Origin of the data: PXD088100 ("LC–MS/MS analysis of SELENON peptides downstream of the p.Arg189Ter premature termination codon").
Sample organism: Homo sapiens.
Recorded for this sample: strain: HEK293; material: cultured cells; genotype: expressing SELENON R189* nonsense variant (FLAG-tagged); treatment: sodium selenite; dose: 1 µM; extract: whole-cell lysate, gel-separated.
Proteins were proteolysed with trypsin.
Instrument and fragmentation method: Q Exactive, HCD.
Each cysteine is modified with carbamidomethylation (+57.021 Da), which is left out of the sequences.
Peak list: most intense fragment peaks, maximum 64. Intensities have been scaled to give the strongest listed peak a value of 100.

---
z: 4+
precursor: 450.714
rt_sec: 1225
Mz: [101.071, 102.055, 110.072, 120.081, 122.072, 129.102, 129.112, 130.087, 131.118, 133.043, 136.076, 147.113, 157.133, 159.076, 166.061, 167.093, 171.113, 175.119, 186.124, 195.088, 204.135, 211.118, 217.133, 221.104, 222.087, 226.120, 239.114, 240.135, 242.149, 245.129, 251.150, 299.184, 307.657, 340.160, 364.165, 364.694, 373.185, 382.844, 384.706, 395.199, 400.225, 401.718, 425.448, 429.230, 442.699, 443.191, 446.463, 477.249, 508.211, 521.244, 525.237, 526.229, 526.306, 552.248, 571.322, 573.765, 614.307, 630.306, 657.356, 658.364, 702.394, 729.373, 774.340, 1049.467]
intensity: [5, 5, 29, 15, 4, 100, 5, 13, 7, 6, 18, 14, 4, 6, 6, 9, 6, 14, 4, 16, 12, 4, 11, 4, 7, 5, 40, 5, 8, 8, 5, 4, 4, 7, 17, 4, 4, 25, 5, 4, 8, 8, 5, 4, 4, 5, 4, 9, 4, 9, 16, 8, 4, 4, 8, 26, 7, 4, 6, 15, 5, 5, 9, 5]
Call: THTGEKPFQCHLCGK
How sure: very strong
Runners-up: none in contention
Formula: C76H118N24O23S2; Monoisotopic mass: 1798.8243 Da; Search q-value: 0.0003; From protein: Zinc finger and BTB domain-containing protein 48 (ZBTB48, P10074); Organism: Homo sapiens; Stretches of unproven order: G4-E5, F8-Q9
Labelled peaks: 129.10 (y1-H2O), 239.11 (b2), 110.07 (imm(H)), 573.77 (y9^2+), 382.84 (y9^3+), 364.17 (y3), 525.24 (y8^2+), 120.08 (imm(F)), 147.11 (y1), 130.09 (y1-NH3), 204.14 (y2), 217.13 (internal-PF-CO), 521.24 (y13^3+), 477.25 (y4), 774.34 (y6), 526.23 (b5), 245.13 (internal-PF), 614.31 (y5), 340.16 (b3), 133.04 (imm(C(cam))), 159.08 (internal-TG), 1049.47 (y8), 443.19 (y7-NH3^2+), 102.06 (imm(E)), 101.07 (imm(Q)), 251.15 (internal-HL), 425.45 (y14^4+), 446.46 (precursor-NH3^4+), 373.19 (internal-PFQ), 186.12 (y2-H2O), 508.21 (b5-H2O), 221.10 (b2-H2O), 307.66 (y5^2+), 211.12 (a2)